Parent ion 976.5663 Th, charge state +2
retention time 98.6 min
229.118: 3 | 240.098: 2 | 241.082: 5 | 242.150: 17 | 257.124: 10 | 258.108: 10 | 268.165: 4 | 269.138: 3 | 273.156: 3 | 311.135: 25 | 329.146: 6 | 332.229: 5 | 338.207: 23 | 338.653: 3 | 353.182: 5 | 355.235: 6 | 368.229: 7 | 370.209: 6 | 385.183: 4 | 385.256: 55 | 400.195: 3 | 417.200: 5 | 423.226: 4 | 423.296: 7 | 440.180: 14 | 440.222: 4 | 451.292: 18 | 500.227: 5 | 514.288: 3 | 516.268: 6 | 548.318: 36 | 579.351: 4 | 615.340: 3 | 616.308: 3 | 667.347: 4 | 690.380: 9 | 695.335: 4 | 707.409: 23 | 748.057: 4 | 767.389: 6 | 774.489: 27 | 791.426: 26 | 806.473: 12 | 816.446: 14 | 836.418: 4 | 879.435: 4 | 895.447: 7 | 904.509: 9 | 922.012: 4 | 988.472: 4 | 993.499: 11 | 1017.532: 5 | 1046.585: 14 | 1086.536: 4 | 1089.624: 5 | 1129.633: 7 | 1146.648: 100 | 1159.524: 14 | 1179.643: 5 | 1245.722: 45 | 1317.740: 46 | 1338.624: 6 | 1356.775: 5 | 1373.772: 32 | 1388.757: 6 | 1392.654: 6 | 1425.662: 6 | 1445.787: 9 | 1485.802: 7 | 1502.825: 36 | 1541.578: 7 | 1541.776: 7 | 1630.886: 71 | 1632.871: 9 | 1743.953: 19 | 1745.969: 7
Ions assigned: [(385.256, "y3"), (548.318, "y4"), (774.489, "y6"), (1089.624, "y9"), (1146.648, "y10"), (1245.722, "y11"), (1373.772, "y12"), (338.207, "b3"), (451.292, "b4"), (579.351, "b5"), (707.409, "b6"), (806.473, "b7"), (368.229, "y3-NH3"), (1129.633, "y10-NH3"), (690.380, "b6-NH3"), (1046.585, "b10-NH3"), (423.296, "a4"), (229.118, "int(DL)"), (242.150, "int(LQ)"), (257.124, "int(QQ)"), (355.235, "int(LLQ)"), (370.209, "int(LQQ)")]
Putative IDs:
- (pyro)-QILLQQVGISDLLYPLR, probability 99%
Modified residues: cyclisation to pyroglutamate on the N-terminus
Chemical formula: C91H150N22O25
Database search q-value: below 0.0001
Precursor neutral mass: 1951.118 Da
Looks chimeric with: EAQELTTDVVVIGAGGAGLTAAITAASEGKK (3+), giving b3 329.146, y3 332.229, y8 791.426, y9 904.509, b10 1086.536, y14 1317.740, y16 1445.787, y17 1502.825, y20 1743.953

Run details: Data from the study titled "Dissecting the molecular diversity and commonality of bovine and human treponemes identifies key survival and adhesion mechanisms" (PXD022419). The sample: organism: Treponema phagedenis; material: cell pellet. Digestion: trypsin. The instrument was Q Exactive.